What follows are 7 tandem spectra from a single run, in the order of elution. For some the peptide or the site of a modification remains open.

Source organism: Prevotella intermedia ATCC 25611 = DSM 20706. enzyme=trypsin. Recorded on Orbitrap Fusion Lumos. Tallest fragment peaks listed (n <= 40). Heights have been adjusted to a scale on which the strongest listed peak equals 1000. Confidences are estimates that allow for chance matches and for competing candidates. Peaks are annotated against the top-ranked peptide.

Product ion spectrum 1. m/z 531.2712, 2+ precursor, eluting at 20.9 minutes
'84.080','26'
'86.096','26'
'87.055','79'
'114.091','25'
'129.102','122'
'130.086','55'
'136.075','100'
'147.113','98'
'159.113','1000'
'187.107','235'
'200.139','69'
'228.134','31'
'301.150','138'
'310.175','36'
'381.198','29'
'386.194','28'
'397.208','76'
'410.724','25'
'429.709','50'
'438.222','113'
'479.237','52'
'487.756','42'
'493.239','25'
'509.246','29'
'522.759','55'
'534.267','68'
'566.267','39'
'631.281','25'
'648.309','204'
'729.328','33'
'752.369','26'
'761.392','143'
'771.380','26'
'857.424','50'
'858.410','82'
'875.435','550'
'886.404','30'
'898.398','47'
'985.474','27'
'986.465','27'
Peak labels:
| m/z | ion |
|---|---|
| 147.113 | y1 |
| 310.175 | y2 |
| 397.208 | y3 |
| 534.267 | y4 |
| 648.309 | y5 |
| 761.392 | y6 |
| 381.198 | y6^2 |
| 875.435 | y7 |
| 438.222 | y7^2 |
| 487.756 | y8^2 |
| 187.107 | b2 |
| 301.150 | b3 |
| 752.369 | b7 |
| 129.102 | y1-H2O |
| 130.086 | y1-NH3 |
| 631.281 | y5-NH3 |
| 857.424 | y7-H2O |
| 858.410 | y7-NH3 |
| 429.709 | y7-NH3^2 |
| 898.398 | b8-NH3 |
| 159.113 | a2 |
| 522.759 | parent-NH3^2 |
| 200.139 | int(NI-CO) |
| 228.134 | int(NI) |
| 479.237 | int(NINH) |
| 84.080 | immonium K-NH3 |
| 86.096 | immonium L/I |
| 87.055 | immonium N |
| 136.075 | immonium Y |
Peptide: SVNINHSYK
Match probability: 0.99
Alternatives: nothing close
Molecular formula: C46H72N14O15
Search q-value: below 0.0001

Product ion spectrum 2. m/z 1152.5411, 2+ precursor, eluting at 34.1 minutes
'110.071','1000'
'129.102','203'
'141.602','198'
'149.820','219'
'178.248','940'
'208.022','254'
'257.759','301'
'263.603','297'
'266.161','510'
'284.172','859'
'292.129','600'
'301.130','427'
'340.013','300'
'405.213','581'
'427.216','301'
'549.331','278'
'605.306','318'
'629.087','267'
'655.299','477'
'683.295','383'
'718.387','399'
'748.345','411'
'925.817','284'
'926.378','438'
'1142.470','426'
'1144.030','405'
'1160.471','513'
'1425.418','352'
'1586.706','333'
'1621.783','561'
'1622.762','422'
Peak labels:
| m/z | ion |
|---|---|
| 284.172 | y2 |
| 605.306 | y5 |
| 718.387 | y6 |
| 1621.783 | y15 |
| 683.295 | b6 |
| 926.378 | b9 |
| 1160.471 | b11 |
| 1586.706 | b15 |
| 129.102 | y1-H2O |
| 266.161 | y2-H2O |
| 1142.470 | b11-H2O |
| 655.299 | a6 |
| 1144.030 | parent-NH3^2 |
| 301.130 | int(YH) |
| 427.216 | int(PTEV) |
| 110.071 | immonium H |
Peptide: VTAC[Carbamidomethyl]NHGGESFPTEVLSAYHK
Match probability: 0.90
Alternatives: nothing close
Molecular formula: C100H150N28O33S
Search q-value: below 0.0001

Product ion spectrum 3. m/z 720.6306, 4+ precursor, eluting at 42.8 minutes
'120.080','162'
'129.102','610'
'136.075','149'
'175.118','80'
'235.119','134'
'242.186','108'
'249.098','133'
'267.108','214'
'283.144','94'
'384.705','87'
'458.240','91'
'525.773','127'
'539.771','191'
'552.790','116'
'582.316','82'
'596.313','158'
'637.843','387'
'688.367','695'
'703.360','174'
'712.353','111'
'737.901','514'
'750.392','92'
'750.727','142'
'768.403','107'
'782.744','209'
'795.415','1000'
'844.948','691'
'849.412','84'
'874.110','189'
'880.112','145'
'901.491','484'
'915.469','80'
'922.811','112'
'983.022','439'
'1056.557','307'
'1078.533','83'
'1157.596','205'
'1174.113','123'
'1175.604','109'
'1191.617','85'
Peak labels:
| m/z | ion |
|---|---|
| 175.118 | y1 |
| 552.790 | y10^2 |
| 637.843 | y12^2 |
| 688.367 | y13^2 |
| 737.901 | y14^2 |
| 795.415 | y15^2 |
| 844.948 | y16^2 |
| 901.491 | y17^2 |
| 983.022 | y18^2 |
| 1056.557 | y19^2 |
| 750.392 | y20^3 |
| 782.744 | y21^3 |
| 880.112 | y23^3 |
| 922.811 | y24^3 |
| 242.186 | b2 |
| 768.403 | b6 |
| 384.705 | b6^2 |
| 915.469 | b7 |
| 458.240 | b7^2 |
| 1078.533 | b8 |
| 539.771 | b8^2 |
| 1191.617 | b9 |
| 596.313 | b9^2 |
| 703.360 | b11^2 |
| 235.119 | int(PH) |
| 120.080 | immonium F |
| 136.075 | immonium Y |
| 750.727 | y20^3 isotope |
Peptide: LKEYPHFYLVDVTGLNAEATSSLRR
Match probability: 0.99
Alternatives: nothing close
Molecular formula: C130H203N35O39
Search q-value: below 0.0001

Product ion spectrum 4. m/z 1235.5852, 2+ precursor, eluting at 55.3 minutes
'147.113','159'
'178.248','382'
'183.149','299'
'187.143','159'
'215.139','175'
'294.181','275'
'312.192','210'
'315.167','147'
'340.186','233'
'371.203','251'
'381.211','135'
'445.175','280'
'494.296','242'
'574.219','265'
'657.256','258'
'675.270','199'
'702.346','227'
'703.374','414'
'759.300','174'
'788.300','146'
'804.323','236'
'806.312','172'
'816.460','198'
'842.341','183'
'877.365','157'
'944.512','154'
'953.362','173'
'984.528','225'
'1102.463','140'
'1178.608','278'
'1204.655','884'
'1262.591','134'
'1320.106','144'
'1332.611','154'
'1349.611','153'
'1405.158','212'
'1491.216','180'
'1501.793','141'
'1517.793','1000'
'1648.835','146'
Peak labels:
| m/z | ion |
|---|---|
| 147.113 | y1 |
| 703.374 | y6 |
| 816.460 | y7 |
| 944.512 | y8 |
| 1178.608 | y10 |
| 1517.793 | y13 |
| 1648.835 | y14 |
| 953.362 | b8 |
| 371.203 | y3-H2O |
| 804.323 | b7-H2O |
| 315.167 | int(LNS) |
| 340.186 | int(PEI) |
| 445.175 | int(PSME) |
| 574.219 | int(PSMEE) |
| 702.346 | int(PEIYAQ) |
Peptide: FPSMEETMPEIYAQLNSIQNK
Match probability: 0.90
Alternatives: nothing close
Molecular formula: C108H168N26O36S2
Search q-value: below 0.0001

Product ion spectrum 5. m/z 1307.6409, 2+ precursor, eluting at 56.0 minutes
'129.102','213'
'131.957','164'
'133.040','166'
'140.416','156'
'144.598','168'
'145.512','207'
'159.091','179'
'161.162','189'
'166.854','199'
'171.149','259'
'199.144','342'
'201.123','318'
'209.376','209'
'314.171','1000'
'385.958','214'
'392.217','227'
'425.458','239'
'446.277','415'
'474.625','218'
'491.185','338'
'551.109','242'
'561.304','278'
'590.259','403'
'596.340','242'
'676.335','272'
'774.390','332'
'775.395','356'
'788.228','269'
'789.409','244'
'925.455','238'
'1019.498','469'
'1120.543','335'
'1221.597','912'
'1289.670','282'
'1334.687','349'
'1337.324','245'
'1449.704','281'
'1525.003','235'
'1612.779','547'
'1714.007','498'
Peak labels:
| m/z | ion |
|---|---|
| 446.277 | y3 |
| 561.304 | y4 |
| 789.409 | y6 |
| 199.144 | b2 |
| 314.171 | b3 |
| 129.102 | y1-H2O |
| 171.149 | a2 |
| 159.091 | immonium W |
Peptide: VVDVTTNSSLYDITTSEEVDWLK
Match probability: 0.60
Alternatives: another sequence or form (prob. 0.40)

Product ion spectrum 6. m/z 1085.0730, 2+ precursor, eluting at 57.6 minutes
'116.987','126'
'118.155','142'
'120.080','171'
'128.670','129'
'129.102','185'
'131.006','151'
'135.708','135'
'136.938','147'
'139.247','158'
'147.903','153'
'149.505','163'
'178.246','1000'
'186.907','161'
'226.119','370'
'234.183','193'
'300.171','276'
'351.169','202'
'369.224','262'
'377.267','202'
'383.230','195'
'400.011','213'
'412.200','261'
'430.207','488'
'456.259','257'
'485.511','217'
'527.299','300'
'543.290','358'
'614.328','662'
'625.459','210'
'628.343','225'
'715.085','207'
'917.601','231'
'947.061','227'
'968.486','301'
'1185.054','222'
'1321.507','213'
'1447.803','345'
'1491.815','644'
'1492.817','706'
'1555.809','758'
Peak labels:
| m/z | ion |
|---|---|
| 351.169 | y3 |
| 968.486 | y8 |
| 1555.809 | y13 |
| 430.207 | b3 |
| 543.290 | b4 |
| 614.328 | b5 |
| 129.102 | y1-H2O |
| 628.343 | y6-CH4SO |
| 1491.815 | y13-CH4SO |
| 226.119 | b2-H2O |
| 412.200 | b3-H2O |
| 1492.817 | y13-CH4SO isotope |
Peptide: DKWLAPLYTIYLNLNM[Oxidation]GK
Match probability: 0.90
Alternatives: nothing close
Molecular formula: C102H157N23O27S
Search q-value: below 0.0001

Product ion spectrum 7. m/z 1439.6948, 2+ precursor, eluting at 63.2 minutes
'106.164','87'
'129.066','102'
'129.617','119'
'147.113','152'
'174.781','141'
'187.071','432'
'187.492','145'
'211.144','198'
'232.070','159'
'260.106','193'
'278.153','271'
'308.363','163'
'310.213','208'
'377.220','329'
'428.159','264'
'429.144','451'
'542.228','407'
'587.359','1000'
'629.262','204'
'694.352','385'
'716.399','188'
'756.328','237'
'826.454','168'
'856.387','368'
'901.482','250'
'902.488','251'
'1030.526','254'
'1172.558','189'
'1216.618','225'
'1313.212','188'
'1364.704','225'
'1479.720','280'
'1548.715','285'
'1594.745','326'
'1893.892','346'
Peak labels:
| m/z | ion |
|---|---|
| 147.113 | y1 |
| 278.153 | y2 |
| 377.220 | y3 |
| 587.359 | y5 |
| 716.399 | y6 |
| 901.482 | y8 |
| 1030.526 | y9 |
| 1216.618 | y11 |
| 260.106 | b2 |
| 1172.558 | b11 |
| 826.454 | y7-H2O |
| 428.159 | b4-H2O |
| 429.144 | b4-NH3 |
| 542.228 | b5-NH3 |
| 629.262 | b6-NH3 |
| 756.328 | b7-H2O |
| 856.387 | b8-NH3 |
| 187.071 | int(GE) |
| 211.144 | int(PI) |
| 310.213 | int(PIV) |
| 902.488 | y8 isotope |
Peptide: QMGELSQVLADIDDFSVEGQEPIVMK
Match probability: 0.90
Alternatives: nothing close
Molecular formula: C124H200N30O44S2
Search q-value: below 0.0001